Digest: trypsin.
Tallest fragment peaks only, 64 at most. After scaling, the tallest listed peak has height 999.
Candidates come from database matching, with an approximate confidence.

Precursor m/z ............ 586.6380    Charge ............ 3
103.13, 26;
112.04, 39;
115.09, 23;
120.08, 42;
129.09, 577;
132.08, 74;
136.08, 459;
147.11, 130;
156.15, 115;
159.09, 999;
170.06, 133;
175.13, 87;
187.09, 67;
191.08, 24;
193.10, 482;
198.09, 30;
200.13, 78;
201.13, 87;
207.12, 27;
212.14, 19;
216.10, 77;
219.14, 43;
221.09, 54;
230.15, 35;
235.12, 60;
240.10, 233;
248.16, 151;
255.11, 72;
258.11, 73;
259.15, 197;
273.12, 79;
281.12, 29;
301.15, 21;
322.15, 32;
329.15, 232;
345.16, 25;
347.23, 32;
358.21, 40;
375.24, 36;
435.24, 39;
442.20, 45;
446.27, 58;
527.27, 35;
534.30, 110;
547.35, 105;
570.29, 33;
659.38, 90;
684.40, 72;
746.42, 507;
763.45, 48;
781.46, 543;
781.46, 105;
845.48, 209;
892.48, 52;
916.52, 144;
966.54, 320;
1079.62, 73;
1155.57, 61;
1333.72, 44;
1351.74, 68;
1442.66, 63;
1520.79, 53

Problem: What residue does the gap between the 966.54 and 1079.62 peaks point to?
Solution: The residue mass of leucine or isoleucine (L/I) is 113.08, which matches the gap of 113.08.

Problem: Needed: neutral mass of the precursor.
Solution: With 1.00728 as the proton mass, (m/z − 1.00728) × 3 = 1756.892 Da.

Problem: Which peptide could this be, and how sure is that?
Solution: GYWGTNLGQPHSLVTK - 99%

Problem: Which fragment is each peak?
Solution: immonium Y = 136.08, y1 = 147.11, immonium W = 159.09, a2 = 193.10, internal TN-H2O = 198.09, internal PH-CO = 207.12, internal TN = 216.10, b2 = 221.09, y2-H2O = 230.15, internal PH = 235.12, y2 = 248.16, internal GTN = 273.12, internal PHS = 322.15, internal WGT = 345.16, y3 = 347.23, internal PHSL = 435.24, internal PHSLV = 534.30, y5 = 547.35, y6 = 684.40, y7-H2O = 763.45, y7 = 781.46, y8-NH3 = 892.48, y9 = 966.54, y10 = 1079.62, y13-H2O = 1333.72, y13 = 1351.74, y14-NH3 = 1520.79

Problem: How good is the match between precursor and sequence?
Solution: A theoretical m/z of 586.6372 puts the error at +1.4 ppm.

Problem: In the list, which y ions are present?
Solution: y1, y2, y3, y5, y6, y7, y9, y10 and y13.